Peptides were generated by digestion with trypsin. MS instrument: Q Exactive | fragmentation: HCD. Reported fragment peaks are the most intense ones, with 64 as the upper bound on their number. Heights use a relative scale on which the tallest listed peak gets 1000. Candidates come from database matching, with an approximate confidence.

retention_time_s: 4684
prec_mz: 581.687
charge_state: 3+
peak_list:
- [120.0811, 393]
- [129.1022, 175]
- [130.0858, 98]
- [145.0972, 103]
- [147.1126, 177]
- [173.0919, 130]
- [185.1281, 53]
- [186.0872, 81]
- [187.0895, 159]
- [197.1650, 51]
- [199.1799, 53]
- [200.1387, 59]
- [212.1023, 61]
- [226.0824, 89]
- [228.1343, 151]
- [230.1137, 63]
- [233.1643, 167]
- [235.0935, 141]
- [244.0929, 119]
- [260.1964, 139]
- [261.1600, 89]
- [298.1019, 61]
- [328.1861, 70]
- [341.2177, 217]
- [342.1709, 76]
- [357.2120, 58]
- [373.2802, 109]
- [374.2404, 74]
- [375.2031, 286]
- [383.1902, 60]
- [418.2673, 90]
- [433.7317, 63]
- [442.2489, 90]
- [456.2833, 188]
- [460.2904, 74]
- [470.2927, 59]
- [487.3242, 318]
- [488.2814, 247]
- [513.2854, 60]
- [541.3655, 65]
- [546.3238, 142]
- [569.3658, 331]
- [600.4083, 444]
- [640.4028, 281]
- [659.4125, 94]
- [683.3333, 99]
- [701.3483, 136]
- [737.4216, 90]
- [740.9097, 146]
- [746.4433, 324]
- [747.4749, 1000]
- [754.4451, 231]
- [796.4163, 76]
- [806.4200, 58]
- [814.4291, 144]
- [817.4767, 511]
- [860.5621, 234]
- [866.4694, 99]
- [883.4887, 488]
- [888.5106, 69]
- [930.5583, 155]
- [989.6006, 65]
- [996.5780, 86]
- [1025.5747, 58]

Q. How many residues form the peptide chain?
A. 15 amino acid residues.

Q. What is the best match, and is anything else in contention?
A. KLDVLANELFINLLK
Confidence: 99%

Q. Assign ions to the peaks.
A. {"147.1126": "y1", "260.1964": "y2", "373.2802": "y3", "487.3242": "y4", "600.4083": "y5", "747.4749": "y6", "374.2404": "y6(2+)", "860.5621": "y7", "989.6006": "y8", "357.2120": "b3", "456.2833": "b4", "569.3658": "b5", "640.4028": "b6", "754.4451": "b7", "883.4887": "b8", "442.2489": "b8(2+)", "996.5780": "b9", "129.1022": "y1-H2O", "130.0858": "y1-NH3", "470.2927": "y4-NH3", "737.4216": "b7-NH3", "866.4694": "b8-NH3", "433.7317": "b8-NH3(2+)", "185.1281": "internal-LA", "186.0872": "internal-AN", "200.1387": "internal-IN-CO", "226.0824": "internal-NE-H2O", "228.1343": "internal-IN", "233.1643": "internal-LF-CO", "244.0929": "internal-NE", "261.1600": "internal-LF", "328.1861": "internal-LDV", "341.2177": "internal-INL", "375.2031": "internal-FIN", "120.0811": "F immonium"}

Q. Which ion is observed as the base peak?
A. Assignment for m/z 747.4749: y6, i.e. the last 6 residues (FINLLK), charge 1+.

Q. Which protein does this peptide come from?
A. Fructose-1,6-bisphosphatase isozyme 2 (PSYICH_LOCUS2117, A0A9P0G4W3), residues 74 to 88; number of other genes with the same peptide: 1.

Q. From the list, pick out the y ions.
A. y1, y2, y3, y4, y5, y6, y7 and y8.

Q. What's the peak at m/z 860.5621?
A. Ion y7 is the peak at m/z 860.5621: the last 7 residues (LFINLLK), charge 1+.